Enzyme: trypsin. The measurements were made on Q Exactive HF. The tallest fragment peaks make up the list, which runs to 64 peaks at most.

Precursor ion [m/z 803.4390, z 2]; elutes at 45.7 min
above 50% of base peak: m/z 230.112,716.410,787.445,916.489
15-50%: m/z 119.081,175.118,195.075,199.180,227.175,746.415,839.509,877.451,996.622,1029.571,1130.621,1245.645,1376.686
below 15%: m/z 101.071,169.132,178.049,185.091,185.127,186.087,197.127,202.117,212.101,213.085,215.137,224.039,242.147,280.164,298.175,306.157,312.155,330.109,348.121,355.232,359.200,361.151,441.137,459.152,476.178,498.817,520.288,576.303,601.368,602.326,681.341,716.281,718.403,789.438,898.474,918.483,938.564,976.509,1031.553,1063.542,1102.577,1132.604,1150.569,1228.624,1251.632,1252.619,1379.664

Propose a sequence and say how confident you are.
IIQTSSVMGLVSSAGR
P(correct): 0.99

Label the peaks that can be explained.
immonium Q: 101.071
y1: 175.118
a2: 199.180
b2: 227.175
b3: 355.232
y6: 576.303
y14-H2O²⁺: 681.341
y8: 746.415
y9: 877.451
y10: 976.509
y11: 1063.542
y12: 1150.569
y13: 1251.632
y14: 1379.664
Looks chimeric with: TQMDTLEAPVTLMR, 2+, precursor 803.40. Ions: b2 230.112, y2 306.157, b3 361.151, b4 476.178, y4 520.288, y6 716.410, y7 787.445, y8 916.489, y9 1029.571, y10 1130.621, y11 1245.645, y12 1376.686